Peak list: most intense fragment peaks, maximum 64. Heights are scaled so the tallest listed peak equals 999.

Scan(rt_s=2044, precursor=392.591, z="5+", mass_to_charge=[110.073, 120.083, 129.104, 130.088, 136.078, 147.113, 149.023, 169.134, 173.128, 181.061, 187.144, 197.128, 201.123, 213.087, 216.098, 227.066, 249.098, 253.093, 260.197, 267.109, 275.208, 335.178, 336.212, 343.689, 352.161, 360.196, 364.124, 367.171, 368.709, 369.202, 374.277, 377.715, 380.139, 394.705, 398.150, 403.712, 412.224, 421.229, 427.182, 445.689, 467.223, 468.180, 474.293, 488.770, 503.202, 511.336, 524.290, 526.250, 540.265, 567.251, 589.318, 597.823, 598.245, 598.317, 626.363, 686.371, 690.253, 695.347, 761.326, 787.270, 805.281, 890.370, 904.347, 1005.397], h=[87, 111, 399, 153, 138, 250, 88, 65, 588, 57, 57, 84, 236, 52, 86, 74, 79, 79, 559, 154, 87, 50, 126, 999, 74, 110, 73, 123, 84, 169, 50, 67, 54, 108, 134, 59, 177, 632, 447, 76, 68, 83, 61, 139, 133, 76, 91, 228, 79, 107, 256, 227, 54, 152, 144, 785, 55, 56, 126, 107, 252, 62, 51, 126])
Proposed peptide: TVEHMYEDISQDHVKK
ID confidence: very strong
Mods: none | Elemental formula: C84H131N23O29S | Calculated mass: 1957.9204 Da | Intensity explained: 37% | Backbone bonds with an ion: 12 of 15 | Protein: Ubiquitin-like-conjugating enzyme ATG3 (ATG3, Q9NT62) | Organism: Homo sapiens
Interpreted peaks: y1+ = 147.113, y2+ = 275.208, y3+ = 374.277, y4+ = 511.336, y5+ = 626.363, y6++ = 377.715, y7++ = 421.229, b2+ = 201.123, b4+ = 467.223, b6+ = 761.326, b7+ = 890.370, b7++ = 445.689, b8+ = 1005.397, b8++ = 503.202, y1-NH3+ = 130.088, y6-H2O++ = 368.709, y6-NH3++ = 369.202, y7-H2O++ = 412.224, a2+ = 173.128, internal DHV = 352.161, internal EHM-H2O = 380.139, internal EHM = 398.150, internal SQDH = 468.180, Imm-H = 110.073, Imm-Y = 136.078

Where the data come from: Sample: Homo sapiens. The fragments were produced by HCD.